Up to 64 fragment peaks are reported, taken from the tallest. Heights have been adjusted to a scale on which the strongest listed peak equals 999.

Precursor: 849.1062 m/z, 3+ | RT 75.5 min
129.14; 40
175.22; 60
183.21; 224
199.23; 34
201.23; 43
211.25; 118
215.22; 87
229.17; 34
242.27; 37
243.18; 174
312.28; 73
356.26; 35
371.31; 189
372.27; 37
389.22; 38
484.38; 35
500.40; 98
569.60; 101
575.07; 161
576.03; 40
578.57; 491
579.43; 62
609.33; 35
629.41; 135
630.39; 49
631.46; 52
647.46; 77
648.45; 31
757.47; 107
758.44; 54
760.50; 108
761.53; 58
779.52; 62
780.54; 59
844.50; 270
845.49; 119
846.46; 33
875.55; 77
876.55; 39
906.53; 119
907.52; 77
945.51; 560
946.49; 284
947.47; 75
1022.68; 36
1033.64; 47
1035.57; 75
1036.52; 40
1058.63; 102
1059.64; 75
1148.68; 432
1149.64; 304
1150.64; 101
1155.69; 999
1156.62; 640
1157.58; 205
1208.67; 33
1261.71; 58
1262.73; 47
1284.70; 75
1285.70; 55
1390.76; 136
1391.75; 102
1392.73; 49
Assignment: LEIKYIDSADLEPITSQEEPVR
Match confidence: almost certain
Modified residues: none | Calculated mass: 2544.2959 Da | Matched intensity: 78% | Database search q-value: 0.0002 | Protein: CTP synthase 1 (CTPS1, P17812) | Position in protein: 332-353 | Taxon: Homo sapiens | Order taken from the database: L1-E2, S8-A9, P20-V21
Ions assigned: 175.22 is y1 | 215.22 is a2 | 243.18 is b2 | 356.26 is b3 | 371.31 is y3 | 372.27 is y3 isotope | 484.38 is b4 | 500.40 is y4 | 575.07 is b10^2 | 578.57 is y10^2 | 629.41 is y5 | 631.46 is b11^2 | 647.46 is b5 | 648.45 is b5 isotope | 757.47 is y6 | 758.44 is y6 isotope | 760.50 is b6 | 761.53 is b6 isotope | 844.50 is y7 | 845.49 is y7 isotope | 875.55 is b7 | 876.55 is b7 isotope | 945.51 is y8 | 946.49 is y8 isotope | 1022.68 is y18-18^2 | 1033.64 is b9 | 1058.63 is y9 | 1059.64 is y9 isotope | 1148.68 is b10 | 1149.64 is b10 isotope | 1155.69 is y10 | 1156.62 is y10 isotope | 1261.71 is b11 | 1262.73 is b11 isotope | 1284.70 is y11 | 1285.70 is y11 isotope | 1390.76 is b12 | 1391.75 is b12 isotope

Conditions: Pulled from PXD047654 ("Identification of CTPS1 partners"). Sample from Homo sapiens. Digestion enzyme: trypsin. Mass spectrometer Orbitrap Fusion, fragmentation HCD. Low-resolution MS/MS; allow 0.5 m/z on fragment masses.